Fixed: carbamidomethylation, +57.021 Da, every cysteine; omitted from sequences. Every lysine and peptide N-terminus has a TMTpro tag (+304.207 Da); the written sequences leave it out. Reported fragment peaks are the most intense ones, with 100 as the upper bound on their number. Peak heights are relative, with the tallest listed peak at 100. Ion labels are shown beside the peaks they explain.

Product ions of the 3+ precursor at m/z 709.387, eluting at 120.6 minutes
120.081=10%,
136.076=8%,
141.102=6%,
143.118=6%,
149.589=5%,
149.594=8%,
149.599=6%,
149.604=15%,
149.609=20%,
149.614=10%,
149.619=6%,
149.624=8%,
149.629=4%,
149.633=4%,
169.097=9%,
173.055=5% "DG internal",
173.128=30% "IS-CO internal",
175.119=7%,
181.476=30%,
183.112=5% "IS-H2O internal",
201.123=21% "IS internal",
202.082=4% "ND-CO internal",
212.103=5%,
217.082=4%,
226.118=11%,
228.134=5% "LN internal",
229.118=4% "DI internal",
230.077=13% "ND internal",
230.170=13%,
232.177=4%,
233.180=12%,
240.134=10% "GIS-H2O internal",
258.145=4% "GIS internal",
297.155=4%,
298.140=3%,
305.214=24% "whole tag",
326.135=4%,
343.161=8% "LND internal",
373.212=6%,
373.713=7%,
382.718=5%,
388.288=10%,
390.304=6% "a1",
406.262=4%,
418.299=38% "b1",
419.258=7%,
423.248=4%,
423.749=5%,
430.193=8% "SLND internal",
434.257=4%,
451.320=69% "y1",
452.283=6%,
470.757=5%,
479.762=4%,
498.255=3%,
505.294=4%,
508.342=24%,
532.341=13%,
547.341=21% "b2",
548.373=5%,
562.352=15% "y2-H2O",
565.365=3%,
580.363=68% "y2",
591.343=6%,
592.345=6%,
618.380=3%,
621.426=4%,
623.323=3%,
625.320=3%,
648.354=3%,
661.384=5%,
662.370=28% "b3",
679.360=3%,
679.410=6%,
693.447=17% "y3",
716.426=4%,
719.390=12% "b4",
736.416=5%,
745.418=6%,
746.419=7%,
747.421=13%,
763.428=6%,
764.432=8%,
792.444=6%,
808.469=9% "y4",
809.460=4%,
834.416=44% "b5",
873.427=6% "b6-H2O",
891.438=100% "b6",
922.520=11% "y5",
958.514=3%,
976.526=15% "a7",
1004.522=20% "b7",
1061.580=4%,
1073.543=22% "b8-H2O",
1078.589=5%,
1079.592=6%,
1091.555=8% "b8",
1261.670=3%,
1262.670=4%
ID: LEDGDGISLNDIEK - firm
Modified residues: only the fixed ones | Chemical formula: C79[13C]14H154N18[15N]4O33 | Intensity explained: 58% | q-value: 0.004 | Protein match: CBP80/20-dependent translation initiation factor (Ctif, Q6PEE2) | Neutral mass: 2125.139 Da | Residues whose order the peaks leave open: none

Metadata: Species listed for the study: Homo sapiens and Mus musculus. Sample details: run type: fraction series; material: hippocampus; tmt channels: wild type and Crbn knockout mice (4 each); fraction: 14. The digesting enzyme was trypsin. For these measurements the instrument was Orbitrap Eclipse and fragmentation was done by HCD.